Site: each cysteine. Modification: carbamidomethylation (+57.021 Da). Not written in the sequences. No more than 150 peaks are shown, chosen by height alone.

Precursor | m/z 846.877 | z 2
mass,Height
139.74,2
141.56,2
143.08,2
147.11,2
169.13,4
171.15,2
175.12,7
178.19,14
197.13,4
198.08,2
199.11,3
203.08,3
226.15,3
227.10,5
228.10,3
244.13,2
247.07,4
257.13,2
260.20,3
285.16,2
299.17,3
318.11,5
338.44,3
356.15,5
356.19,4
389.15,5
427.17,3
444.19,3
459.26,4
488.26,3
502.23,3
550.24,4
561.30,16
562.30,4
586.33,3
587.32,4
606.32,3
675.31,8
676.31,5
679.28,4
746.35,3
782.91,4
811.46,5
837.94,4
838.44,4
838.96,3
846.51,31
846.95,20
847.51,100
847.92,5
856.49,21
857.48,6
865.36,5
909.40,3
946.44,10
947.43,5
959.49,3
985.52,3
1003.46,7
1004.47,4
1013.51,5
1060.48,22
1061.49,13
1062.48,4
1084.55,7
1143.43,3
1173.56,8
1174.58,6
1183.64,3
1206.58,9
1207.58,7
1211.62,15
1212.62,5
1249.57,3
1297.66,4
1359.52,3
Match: AAMDMLGGPGIESQCR
Match probability: 99%
Monoisotopic mass: 1691.7429 Da; Share of listed intensity explained: 20%; Bonds covered: 9 of 15; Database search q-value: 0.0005; Organism: Homo sapiens; Residues whose order the peaks leave open: M3-D4, P9-I11, S13-C15
Annotated peaks:
y10: 1060.48
y10 isotope: 1061.49
y8: 946.44
y11: 1173.56
y1: 175.12
y9: 1003.46
y11 isotope: 1174.58
b4: 389.15
internal AMD: 318.11
y5: 679.28
y9 isotope: 1004.47
y10 2nd isotope: 1062.48
y4: 550.24
y9++: 502.23
b2: 143.08

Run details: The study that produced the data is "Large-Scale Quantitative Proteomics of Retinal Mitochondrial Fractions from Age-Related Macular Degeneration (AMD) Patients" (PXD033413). Origin (species): Homo sapiens. The sample: material: retinal pigment epithelium, organelle-enriched fraction; clinical group: early AMD (Minnesota Grading System stage 2). Digestion was done with trypsin. The instrument used was Orbitrap Fusion Lumos.